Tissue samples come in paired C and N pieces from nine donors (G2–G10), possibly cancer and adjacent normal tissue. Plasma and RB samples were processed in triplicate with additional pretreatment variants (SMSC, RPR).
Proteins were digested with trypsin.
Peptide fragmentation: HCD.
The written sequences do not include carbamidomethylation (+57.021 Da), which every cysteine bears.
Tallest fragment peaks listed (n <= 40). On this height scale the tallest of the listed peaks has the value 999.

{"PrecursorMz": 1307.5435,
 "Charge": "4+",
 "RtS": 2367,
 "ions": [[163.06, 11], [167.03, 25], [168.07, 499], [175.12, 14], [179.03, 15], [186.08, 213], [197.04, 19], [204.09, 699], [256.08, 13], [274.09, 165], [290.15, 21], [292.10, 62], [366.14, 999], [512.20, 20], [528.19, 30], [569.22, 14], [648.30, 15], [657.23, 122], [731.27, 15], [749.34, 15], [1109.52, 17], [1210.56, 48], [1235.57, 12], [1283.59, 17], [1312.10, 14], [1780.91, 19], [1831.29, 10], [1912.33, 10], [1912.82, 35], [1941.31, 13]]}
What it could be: unassigned